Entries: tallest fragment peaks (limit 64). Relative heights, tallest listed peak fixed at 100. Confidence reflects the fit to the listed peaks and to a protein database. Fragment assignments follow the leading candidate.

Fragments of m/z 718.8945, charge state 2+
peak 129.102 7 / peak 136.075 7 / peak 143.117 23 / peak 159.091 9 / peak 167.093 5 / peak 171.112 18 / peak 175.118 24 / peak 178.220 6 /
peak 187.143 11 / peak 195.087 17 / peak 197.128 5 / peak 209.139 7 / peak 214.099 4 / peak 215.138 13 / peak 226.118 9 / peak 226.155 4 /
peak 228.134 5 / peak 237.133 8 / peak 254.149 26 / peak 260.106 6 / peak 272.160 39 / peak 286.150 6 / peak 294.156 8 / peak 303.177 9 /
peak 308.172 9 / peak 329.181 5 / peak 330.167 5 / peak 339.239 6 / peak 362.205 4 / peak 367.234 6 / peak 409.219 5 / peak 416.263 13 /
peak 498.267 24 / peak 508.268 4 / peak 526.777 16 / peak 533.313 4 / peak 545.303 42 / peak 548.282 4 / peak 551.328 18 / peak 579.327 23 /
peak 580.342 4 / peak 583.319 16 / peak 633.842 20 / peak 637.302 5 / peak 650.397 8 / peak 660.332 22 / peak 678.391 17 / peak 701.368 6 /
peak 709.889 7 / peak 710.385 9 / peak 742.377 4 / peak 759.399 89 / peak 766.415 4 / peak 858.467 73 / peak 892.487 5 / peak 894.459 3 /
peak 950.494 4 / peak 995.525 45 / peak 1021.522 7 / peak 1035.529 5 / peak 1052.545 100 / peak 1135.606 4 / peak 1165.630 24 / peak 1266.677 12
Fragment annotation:
- y1 +R, 175.118
- y2 +Q, 303.177
- y3 +I, 416.263
- y4 +E, 545.303
- y5 +D, 660.332
- y6 +V, 759.399
- y7 +V, 858.467
- y8 +H, 995.525
- y8(2+), 498.267
- y9 +G, 1052.545
- y9(2+), 526.777
- y10 +L, 1165.630
- y10(2+), 583.319
- y11 +T, 1266.677
- y11(2+), 633.842
- b2 +GL, 171.112
- b3 +T, 272.160
- b6 +LGH, 579.327
- b7 +V, 678.391
- b9 +VD, 892.487
- b10 +E, 1021.522
- y2-17, 286.150
- y6-17, 742.377
- y9-17, 1035.529
- b3-18, 254.149
- b4-18, 367.234
- a2, 143.117
- a6, 551.328
- a7, 650.397
- parent-18(2+), 709.889
- parent-17(2+), 710.385
- int GH-28, 167.093
- int LT-28, 187.143
- int GH, 195.087
- int LT-18, 197.128
- int HV-28, 209.139
- int LT, 215.138
- int HV, 237.133
- int GHV, 294.156
- int LGH, 308.172
- int TLGH, 409.219
Call: GLTLGHVVDEIQR
Posterior probability: 0.99
Not ruled out: none
Elemental formula: C62H105N19O20
Calculated monoisotopic mass: 1435.7783 Da
Precursor error: -2.7 ppm
Bonds covered: 11 of 12
Taxon: Homo sapiens
Neutral mass: 1435.774 Da

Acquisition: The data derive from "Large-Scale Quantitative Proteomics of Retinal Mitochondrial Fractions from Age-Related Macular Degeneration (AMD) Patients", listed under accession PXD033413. Sampled organism(s): Homo sapiens. Conditions of this sample: material: retinal pigment epithelium, organelle-enriched fraction; clinical group: early AMD (Minnesota Grading System stage 2). Protease for the digest: trypsin. The mass spectrometer was Orbitrap Fusion Lumos.